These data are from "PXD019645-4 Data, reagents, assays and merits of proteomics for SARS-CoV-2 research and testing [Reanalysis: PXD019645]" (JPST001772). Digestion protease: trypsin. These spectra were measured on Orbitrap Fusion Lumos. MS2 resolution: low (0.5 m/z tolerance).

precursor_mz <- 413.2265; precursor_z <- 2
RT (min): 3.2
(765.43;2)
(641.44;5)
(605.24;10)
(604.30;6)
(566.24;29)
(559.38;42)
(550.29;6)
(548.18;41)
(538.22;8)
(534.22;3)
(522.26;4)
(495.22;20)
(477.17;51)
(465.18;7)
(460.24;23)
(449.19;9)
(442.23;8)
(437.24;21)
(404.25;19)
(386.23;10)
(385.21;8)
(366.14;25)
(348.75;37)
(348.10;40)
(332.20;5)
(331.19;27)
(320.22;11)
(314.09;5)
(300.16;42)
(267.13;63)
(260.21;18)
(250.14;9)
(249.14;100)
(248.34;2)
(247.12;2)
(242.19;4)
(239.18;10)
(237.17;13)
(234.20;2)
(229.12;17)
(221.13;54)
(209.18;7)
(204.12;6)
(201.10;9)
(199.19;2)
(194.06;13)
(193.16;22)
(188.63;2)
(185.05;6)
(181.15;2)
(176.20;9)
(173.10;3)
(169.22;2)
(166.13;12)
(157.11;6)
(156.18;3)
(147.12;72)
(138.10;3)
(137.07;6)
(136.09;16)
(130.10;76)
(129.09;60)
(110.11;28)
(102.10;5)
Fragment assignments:
mz,ion
147.12,y1
260.21,y2
331.19,y3
460.24,y4
559.38,y5
348.75,y6^2+
267.13,b2
366.14,b3
495.22,b4
566.24,b5
129.09,y1-H2O
130.10,y1-NH3
242.19,y2-H2O
442.23,y4-H2O
249.14,b2-H2O
348.10,b3-H2O
477.17,b4-H2O
102.10,a1
239.18,a2
538.22,a5
404.25,precursor-H2O^2+
110.11,immonium H
Top candidate: EHVEAIK (confident)
Chemical formula: C36H60N10O12 | Calculated mass: 824.4392 Da | Precursor error: -0.9 ppm | Order not fixed by the main ion series: none